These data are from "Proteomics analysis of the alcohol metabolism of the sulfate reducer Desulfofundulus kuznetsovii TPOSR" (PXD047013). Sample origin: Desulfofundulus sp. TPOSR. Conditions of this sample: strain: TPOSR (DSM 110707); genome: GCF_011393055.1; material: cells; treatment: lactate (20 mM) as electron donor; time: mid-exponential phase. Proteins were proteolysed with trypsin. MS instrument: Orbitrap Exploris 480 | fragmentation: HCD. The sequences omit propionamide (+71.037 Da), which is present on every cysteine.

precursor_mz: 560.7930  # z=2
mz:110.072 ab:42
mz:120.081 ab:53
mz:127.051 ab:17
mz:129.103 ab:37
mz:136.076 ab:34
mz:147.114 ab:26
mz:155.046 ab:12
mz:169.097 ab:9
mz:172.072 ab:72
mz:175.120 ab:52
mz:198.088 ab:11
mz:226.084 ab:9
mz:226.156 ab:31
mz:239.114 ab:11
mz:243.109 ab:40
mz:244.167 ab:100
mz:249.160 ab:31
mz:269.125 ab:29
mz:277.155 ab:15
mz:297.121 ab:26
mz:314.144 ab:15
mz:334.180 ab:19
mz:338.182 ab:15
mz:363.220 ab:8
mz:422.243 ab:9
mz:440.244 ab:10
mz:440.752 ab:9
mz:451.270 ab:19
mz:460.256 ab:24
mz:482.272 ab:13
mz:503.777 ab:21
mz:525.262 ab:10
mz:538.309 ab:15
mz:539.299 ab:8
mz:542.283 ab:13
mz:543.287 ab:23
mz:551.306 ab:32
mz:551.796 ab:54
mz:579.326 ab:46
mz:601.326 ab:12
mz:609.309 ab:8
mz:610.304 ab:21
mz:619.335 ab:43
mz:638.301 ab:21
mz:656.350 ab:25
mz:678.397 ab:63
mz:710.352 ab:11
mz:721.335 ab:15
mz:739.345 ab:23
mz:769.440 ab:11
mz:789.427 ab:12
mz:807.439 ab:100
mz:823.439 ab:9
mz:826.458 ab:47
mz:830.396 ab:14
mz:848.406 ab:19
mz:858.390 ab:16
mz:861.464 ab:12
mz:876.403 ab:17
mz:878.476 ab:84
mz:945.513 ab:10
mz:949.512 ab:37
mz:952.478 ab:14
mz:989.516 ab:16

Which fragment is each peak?
175.12 → y1
338.18 → y2
451.27 → y3
579.33 → y4
678.40 → y5
807.44 → y6
878.48 → y7
949.51 → y8
172.07 → b2
243.11 → b3
314.14 → b4
789.43 → y6-18
155.05 → b2-17
226.08 → b3-17
297.12 → b4-17
249.16 → internal LY-28
277.16 → internal LY
136.08 → Y immonium

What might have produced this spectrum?
GNAAEVQLYR
Est. probability: 99%
Other contenders: n/a

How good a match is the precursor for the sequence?
Expected m/z 560.7909; deviation +3.7 ppm.

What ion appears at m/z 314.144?
m/z 314.144 is due to b4, that is, the first 4 residues (GNAA), charge 1+.

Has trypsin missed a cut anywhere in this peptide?
Missed cleavages: none.